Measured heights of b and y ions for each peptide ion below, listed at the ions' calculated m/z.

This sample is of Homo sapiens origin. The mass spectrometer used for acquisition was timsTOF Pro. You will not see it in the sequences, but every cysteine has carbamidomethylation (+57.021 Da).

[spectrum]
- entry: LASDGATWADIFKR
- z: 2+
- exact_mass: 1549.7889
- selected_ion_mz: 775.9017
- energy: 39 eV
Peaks
	387.187  10 = b4
	444.209  38 = b5
	450.282  33 = y3
	515.246  27 = b6
	563.366  72 = y4
	616.294  33 = b7
	678.393  24 = y5
	749.430  100 = y6
	802.373  19 = b8
	935.510  78 = y7
	988.437  9 = b10
	1036.557  76 = y8
	1107.595  40 = y9
	1164.616  32 = y10
	1279.643  18 = y11
	1366.675  31 = y12

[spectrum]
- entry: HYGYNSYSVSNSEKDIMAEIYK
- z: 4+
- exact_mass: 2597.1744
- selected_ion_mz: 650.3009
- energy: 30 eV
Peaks
	310.176  31 = y2
	318.132  48 = b5²⁺
	358.151  42 = b3
	361.648  100 = b6²⁺
	423.260  22 = y3
	443.180  70 = b7²⁺
	486.696  62 = b8²⁺
	521.214  26 = b4
	552.303  48 = y4
	555.797  46 = y9²⁺
	620.318  45 = y10²⁺
	623.340  72 = y5
	635.257  24 = b5
	663.834  42 = y11²⁺
	720.856  36 = y12²⁺
	722.289  16 = b6
	754.380  38 = y6
	764.372  28 = y13²⁺
	813.906  50 = y14²⁺
	857.422  42 = y15²⁺
	866.366  39 = b15²⁺
	867.464  25 = y7
	885.353  26 = b7
	938.953  17 = y16²⁺
	972.385  22 = b8
	982.469  28 = y17²⁺
	1110.586  15 = y9
	1239.629  8 = y10
	1326.661  33 = y11
	1527.736  30 = y13

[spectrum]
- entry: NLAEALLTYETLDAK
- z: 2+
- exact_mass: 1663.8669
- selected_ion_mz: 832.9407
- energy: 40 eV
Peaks
	299.171  60 = b3
	499.251  31 = b5
	547.309  100 = y5
	612.335  63 = b6
	676.351  17 = y6
	839.415  12 = y7
	940.462  47 = y8
	1053.546  68 = y9
	1166.630  31 = y10
	1237.667  12 = y11
	1366.710  12 = y12
	1437.747  51 = y13

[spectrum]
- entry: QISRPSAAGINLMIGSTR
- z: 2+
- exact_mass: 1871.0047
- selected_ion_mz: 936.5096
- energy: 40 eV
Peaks
	485.283  100 = b4
	1339.715  67 = b13
	1387.736  46 = y14
	1452.799  21 = b14
	1697.900  83 = b17

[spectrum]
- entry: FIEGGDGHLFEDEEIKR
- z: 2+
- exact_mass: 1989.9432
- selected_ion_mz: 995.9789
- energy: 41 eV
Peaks
	619.272  54 = b6
	813.353  92 = b8
	1202.548  100 = b11
	1372.686  57 = y11
	1601.755  24 = y14

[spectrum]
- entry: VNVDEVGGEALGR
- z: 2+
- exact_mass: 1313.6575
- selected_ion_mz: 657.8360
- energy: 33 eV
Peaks
	214.119  28 = b2
	232.140  44 = y2
	313.187  51 = b3
	345.224  10 = y3
	416.262  50 = y4
	428.214  6 = b4
	545.304  23 = y5
	557.257  26 = b5
	602.326  19 = y6
	656.325  40 = b6
	659.347  100 = y7
	713.346  30 = b7
	758.416  34 = y8
	770.368  20 = b8
	887.458  42 = y9
	899.411  12 = b9
	1002.485  47 = y10
	1083.532  10 = b11
	1101.553  59 = y11
	1215.596  13 = y12

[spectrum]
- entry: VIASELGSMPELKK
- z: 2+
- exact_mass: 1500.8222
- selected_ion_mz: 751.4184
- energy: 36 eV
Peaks
	213.160  100 = b2
	275.208  63 = y2
	284.197  69 = b3
	371.229  13 = b4
	388.292  30 = y3
	500.271  36 = b5
	614.387  33 = y5
	745.428  30 = y6
	832.460  96 = y7
	889.481  88 = y8
	1002.565  76 = y9
	1131.608  42 = y10
	1218.640  33 = y11
	1289.677  34 = y12

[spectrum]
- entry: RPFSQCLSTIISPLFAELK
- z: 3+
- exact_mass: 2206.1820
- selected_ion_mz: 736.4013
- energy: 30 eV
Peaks
	388.679  28 = b6²⁺
	409.245  34 = y7²⁺
	445.221  29 = b7²⁺
	452.761  17 = y8²⁺
	460.277  16 = y4
	539.261  100 = b9²⁺
	565.845  78 = y10²⁺
	595.803  53 = b10²⁺
	616.320  31 = b5
	652.345  43 = b11²⁺
	695.861  24 = b12²⁺
	776.351  17 = b6
	817.482  32 = y7
	889.435  70 = b7
	904.514  53 = y8
	976.467  9 = b8
	1017.598  30 = y9
	1077.515  21 = b9
	1130.682  21 = y10
	1190.599  8 = b10
	1231.730  32 = y11
	1303.683  18 = b11

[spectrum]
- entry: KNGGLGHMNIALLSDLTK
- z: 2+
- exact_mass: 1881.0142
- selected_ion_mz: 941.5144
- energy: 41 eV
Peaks
	361.245  100 = y3
	476.271  42 = y4
	527.294  63 = b6
	563.304  15 = y5
	664.353  31 = b7
	676.388  73 = y6
	1093.557  48 = b11
	1206.641  16 = b12
	1218.676  31 = y11
	1319.725  65 = b13
	1355.735  53 = y12